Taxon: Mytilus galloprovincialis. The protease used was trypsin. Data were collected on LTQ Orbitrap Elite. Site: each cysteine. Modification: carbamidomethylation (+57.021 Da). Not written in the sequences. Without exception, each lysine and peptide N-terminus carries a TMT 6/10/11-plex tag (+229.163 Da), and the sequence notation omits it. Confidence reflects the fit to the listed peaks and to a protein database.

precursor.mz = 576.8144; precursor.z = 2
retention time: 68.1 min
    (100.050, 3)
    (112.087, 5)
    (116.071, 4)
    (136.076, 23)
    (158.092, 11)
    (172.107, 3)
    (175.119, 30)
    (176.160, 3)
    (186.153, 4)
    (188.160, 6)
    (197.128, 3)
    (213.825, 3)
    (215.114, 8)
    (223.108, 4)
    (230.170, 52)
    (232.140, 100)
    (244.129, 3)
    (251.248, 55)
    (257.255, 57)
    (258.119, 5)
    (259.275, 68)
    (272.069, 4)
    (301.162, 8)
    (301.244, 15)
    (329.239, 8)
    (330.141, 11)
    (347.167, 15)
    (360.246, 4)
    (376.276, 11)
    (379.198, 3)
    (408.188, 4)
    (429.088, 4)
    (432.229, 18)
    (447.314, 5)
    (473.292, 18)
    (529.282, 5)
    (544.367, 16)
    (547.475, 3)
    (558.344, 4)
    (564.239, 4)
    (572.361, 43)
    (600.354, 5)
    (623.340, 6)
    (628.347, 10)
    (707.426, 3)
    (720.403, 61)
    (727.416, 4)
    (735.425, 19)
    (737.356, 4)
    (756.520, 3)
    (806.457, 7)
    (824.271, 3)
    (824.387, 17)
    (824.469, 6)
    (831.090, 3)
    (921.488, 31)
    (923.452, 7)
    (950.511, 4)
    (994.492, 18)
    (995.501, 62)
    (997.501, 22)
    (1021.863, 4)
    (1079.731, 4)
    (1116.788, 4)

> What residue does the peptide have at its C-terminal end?
It is arginine (R).

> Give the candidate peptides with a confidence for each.
VSGVYAN[+0.9840]GR
P(correct): 0.99

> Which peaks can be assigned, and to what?
112.087  Imm-R-NH3
136.076  Imm-Y
158.092  y1-NH3
175.119  y1
215.114  y2-NH3
230.170  tag ion
232.140  y2
244.129  int. SGV
301.244  a1
329.239  b1
330.141  y3-NH3
347.167  y3
473.292  b3
544.367  a4
564.239  y5-NH3
572.361  b4
707.426  a5
735.425  b5
737.356  y7
806.457  b6
824.387  y8
921.488  b7

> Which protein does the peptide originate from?
Fibrillin 1 (MGAL_10B036187, A0A8B6GUZ8), residues 391 to 399.

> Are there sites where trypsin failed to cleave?
No missed cleavages.

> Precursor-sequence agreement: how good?
The theoretical m/z is 576.8142, which gives an error of +0.4 ppm.